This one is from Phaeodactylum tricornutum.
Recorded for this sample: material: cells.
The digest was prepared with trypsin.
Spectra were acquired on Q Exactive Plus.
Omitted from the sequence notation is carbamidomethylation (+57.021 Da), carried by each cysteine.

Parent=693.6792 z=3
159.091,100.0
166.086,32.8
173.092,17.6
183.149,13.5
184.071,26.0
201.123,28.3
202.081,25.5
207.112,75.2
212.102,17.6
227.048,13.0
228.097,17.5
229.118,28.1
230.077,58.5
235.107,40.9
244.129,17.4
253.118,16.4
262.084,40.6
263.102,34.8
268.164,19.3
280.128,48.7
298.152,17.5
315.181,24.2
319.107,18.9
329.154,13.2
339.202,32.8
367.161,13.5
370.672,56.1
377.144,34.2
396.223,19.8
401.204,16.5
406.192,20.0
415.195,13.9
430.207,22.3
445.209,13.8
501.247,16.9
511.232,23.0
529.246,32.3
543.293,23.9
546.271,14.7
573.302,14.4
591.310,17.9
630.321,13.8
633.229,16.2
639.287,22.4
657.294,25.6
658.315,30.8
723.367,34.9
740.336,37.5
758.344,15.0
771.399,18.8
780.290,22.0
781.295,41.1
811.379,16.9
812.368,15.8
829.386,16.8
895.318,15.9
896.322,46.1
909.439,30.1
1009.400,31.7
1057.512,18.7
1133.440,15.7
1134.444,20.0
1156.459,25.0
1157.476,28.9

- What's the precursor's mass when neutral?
  Computed: 2078.016 Da. Method: (m/z − 1.00728) × 3.

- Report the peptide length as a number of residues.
  Its length is 18 residues.

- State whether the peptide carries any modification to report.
  Modifications to report: none.

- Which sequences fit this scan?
  TCGPLQTALDLWKDISFN
Posterior probability: 0.99

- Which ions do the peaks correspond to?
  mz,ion
159.09,immonium W
280.13,y_2
262.08,b_2
740.34,b_7-H2O
723.37,y_6
263.10,y_2-NH3
339.20,internal PLQ
529.25,b_5
909.44,y_7
657.29,b_6
543.29,internal DLWK
511.23,b_5-H2O
639.29,b_6-H2O
430.21,internal WKD
396.22,internal GPLQ
268.16,internal GPL
319.11,b_3
1057.51,b_10
501.25,a_5
811.38,b_8-H2O
829.39,b_8
401.20,internal TALD
812.37,b_8-NH3
758.34,b_7
415.20,internal DLW
367.16,y_3

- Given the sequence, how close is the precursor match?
  With a calculated m/z of 693.6787, the error comes to +0.7 ppm.

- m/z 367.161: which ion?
  The m/z 367.161 peak is y_3, meaning the last 3 residues (SFN), charge 1+.

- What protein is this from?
  Ribulose bisphosphate carboxylase large chain (rbcL, Q9TK52), residues 456 to 473.

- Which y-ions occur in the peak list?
  y2, y3, y6 and y7.